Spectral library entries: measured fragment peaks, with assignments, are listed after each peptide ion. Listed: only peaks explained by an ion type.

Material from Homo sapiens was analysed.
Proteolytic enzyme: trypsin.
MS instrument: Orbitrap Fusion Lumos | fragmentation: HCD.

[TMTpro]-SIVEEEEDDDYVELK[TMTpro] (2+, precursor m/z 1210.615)
305.214 24 intact tag
392.246 57 b1
451.320 100 y1
477.337 19 a2
505.330 56 b2
564.404 75 y2
604.399 70 b3
693.447 72 y3
733.441 55 b4
792.515 24 y4
862.484 35 b5
955.577 45 y5
991.527 35 b6
1070.605 27 y6
1120.566 19 b7
1185.631 18 y7
1201.608 35 precursor-H2O²⁺
1235.594 19 b8
1300.661 18 y8
1350.623 41 b9
1465.648 80 b10
1628.709 43 b11
1687.784 18 y11
1727.781 28 b12
1816.834 19 y12
1856.822 34 b13
Chance of being right: 99%

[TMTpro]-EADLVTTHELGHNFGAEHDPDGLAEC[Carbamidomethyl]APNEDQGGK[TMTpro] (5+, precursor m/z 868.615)
212.103 23 int PN
341.145 19 int PNE
451.320 22 y1
456.172 30 int PNED
508.341 35 y2
565.363 100 y3
566.285 15 y8-NH3²⁺
574.797 48 y8²⁺
620.321 12 b3
650.839 25 b9²⁺
676.395 20 y4-NH3
693.421 21 y4
707.380 11 b10²⁺
735.891 11 b11²⁺
793.382 37 b19³⁺
808.447 28 y5
864.075 19 b21³⁺
883.082 30 b22³⁺
920.777 50 b23³⁺
937.490 10 y6
944.456 48 b24³⁺
987.470 45 b25³⁺
1040.814 30 b26³⁺
1063.525 15 b17²⁺
1064.493 32 b27³⁺
1148.586 17 y8
1189.568 57 b19²⁺
Chance of being right: 99%

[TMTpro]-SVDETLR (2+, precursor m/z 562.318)
158.093 11 y1-NH3
175.119 67 y1
271.177 12 y2-NH3
288.203 8 y2
389.251 30 y3
392.247 9 b1
491.316 10 b2
500.283 7 y4-H2O
518.294 100 y4
553.313 11 precursor-H2O²⁺
606.343 58 b3
633.321 6 y5
707.391 6 a4
732.389 6 y6
735.386 37 b4
818.423 17 b5-H2O
836.433 41 b5
949.513 7 b6
Chance of being right: 99%

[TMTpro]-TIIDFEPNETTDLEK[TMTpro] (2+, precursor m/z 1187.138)
305.214 29 intact tag
406.262 61 b1
451.320 70 y1
491.352 16 a2
519.347 49 b2
580.362 27 y2
632.430 50 b3
693.446 47 y3
747.457 84 b4
808.474 26 y4
894.526 25 b5
895.525 26 b5+i
909.522 19 y5
1010.569 17 y6
1023.568 100 b6
1139.609 15 y7
1178.633 19 precursor-NH3²⁺
1234.668 9 b8
1350.705 76 y9
1351.711 85 y9+i
1626.822 20 y11
1627.818 24 y11+i
1741.838 10 y12
1742.844 18 y12+i
Chance of being right: 99%

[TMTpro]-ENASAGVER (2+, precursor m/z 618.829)
158.093 11 y1-NH3
175.119 100 y1
287.135 19 y2-NH3
434.257 27 b1
531.289 11 y5
548.300 14 b2
609.824 29 precursor-H2O²⁺
610.317 21 precursor-NH3²⁺
689.357 18 y7
706.369 23 b4
777.406 22 b5
786.374 13 y8-NH3
803.400 64 y8
834.427 79 b6
933.495 33 b7
1062.530 31 b8
Chance of being right: 99%